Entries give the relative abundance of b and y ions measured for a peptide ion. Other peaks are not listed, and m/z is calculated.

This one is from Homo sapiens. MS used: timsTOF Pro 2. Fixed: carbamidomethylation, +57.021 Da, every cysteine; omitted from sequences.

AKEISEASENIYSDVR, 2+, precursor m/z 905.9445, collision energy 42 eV
274.187 100 y2+
442.266 13 b4+
529.298 92 b5+
639.310 49 y5+
729.378 57 b7+
752.394 30 y6+
866.437 80 y7+
995.479 60 y8+
1153.548 40 y10+
1172.579 58 b11+
1282.591 45 y11+
1537.702 22 b14+

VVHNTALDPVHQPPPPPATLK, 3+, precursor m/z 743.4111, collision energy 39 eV
336.203 43 b3+
432.282 46 y4+
450.246 23 b4+
459.276 100 y9++
523.306 53 y10++
529.334 31 y5+
551.294 38 b5+
592.315 57 b11++
622.331 25 b6+
626.387 43 y6+
656.344 27 b12++
689.896 43 y13++
704.870 47 b13++
723.440 34 y7+
735.415 8 b7+
820.493 23 y8+
839.470 72 y16++
850.442 42 b8+
850.449 23 b16++
917.545 41 y9+
947.015 33 y18++
947.495 29 b9+
985.018 39 b19++
1045.604 21 y10+
1046.563 40 b10+
1183.622 18 b11+
1311.680 26 b12+

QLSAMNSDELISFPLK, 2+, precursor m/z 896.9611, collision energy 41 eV
242.150 81 b2+
357.250 56 y3+
400.219 47 b4+
504.318 100 y4+
531.260 28 b5+
591.350 73 y5+
704.434 100 y6+
1148.620 66 y10+
1262.663 59 y11+

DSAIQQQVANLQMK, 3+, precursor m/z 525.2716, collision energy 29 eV
274.103 51 b3+
387.187 32 b4+
406.212 37 y3+
515.246 27 b5+
519.296 61 y4+
633.339 31 y5+
643.305 46 b6+
650.856 7 y11++
686.374 36 y12++
704.376 93 y6+
771.363 69 b7+
803.444 100 y7+
931.503 33 y8+
1187.620 37 y10+

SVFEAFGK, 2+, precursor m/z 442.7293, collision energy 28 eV
334.176 9 b3+
351.203 22 y3+
422.240 39 y4+
551.282 23 y5+
698.351 100 y6+
797.419 8 y7+